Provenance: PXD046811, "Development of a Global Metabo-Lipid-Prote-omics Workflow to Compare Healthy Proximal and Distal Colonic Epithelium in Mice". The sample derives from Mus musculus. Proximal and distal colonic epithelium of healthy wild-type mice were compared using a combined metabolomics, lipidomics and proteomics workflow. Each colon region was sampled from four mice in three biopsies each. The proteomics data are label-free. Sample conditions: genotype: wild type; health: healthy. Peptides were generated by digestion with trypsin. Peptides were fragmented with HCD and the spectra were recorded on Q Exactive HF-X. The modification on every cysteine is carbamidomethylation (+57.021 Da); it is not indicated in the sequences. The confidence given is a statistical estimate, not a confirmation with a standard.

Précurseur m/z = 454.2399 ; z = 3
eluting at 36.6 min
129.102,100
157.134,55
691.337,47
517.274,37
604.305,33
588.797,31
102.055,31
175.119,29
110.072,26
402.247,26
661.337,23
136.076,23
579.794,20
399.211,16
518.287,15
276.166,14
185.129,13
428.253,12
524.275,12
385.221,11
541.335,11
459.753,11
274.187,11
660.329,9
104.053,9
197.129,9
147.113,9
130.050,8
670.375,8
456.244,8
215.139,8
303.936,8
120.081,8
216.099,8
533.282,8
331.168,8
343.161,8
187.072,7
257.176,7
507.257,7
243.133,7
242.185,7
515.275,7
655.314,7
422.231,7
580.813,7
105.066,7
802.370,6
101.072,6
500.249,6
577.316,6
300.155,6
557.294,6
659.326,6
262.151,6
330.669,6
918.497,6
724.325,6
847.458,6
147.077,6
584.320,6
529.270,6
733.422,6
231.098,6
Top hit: ALEEANSKLETR - very strong
Modified residues: none; Elemental formula: C56H97N17O22; Precursor mass error: -1.1 ppm; Cleavages seen: 8 of 11
Peak annotations:
Imm-E: 102.055
a2: 157.134
y1: 175.119
b2: 185.129
y2: 276.166
y8²⁺: 459.753
y9-H2O²⁺: 515.275
y4: 518.287
y9²⁺: 524.275
y10-H2O²⁺: 579.794
y10²⁺: 588.797
y6: 733.422
y7: 847.458
y8: 918.497
Apparently also in the isolation window: LKGELESSDQVR (3+), giving b2 242.185, y2 274.187, y3 402.247, b4 428.253, y4 517.274, b5 541.335, y5 604.305, b6 670.375, y6 691.337